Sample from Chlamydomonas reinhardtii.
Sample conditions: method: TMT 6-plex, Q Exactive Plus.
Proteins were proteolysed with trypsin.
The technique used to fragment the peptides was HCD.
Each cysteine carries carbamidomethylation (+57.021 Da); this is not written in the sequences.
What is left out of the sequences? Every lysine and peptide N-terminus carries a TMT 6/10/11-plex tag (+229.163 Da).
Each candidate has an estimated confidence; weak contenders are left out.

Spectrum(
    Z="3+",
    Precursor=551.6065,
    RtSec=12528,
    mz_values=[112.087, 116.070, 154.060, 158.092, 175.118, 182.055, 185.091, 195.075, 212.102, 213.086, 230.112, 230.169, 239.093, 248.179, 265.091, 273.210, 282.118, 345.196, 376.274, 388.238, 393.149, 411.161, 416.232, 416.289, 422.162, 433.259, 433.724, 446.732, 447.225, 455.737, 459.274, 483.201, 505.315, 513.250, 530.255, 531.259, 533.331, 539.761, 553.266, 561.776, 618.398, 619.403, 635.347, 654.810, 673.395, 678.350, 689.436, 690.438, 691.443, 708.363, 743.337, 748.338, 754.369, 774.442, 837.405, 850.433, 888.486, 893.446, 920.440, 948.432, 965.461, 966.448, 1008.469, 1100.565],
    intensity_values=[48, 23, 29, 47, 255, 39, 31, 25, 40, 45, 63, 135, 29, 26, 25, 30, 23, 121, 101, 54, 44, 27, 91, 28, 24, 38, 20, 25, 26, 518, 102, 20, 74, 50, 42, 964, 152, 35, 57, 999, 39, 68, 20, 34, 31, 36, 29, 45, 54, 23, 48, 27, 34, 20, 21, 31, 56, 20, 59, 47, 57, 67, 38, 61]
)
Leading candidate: DADPDNTGLLSQR with a sodium ion in place of a proton (+21.982 Da); the site is not settled (confidence 0.90)
Fragment ions: 175.12: y1 | 673.40: y6 | 774.44: y7 | 888.49: y8 | 513.25: y9²⁺ | 561.78: y10²⁺ | 654.81: y12²⁺ | 345.20: b1 | 416.23: b2 | 531.26: b3 | 158.09: y1-NH3 | 1008.47: y9-NH3 | 553.27: y10-NH3²⁺ | 388.24: a2 | 185.09: int. DP-CO | 213.09: int. DP | 112.09: imm R-NH3 | 230.17: tag ion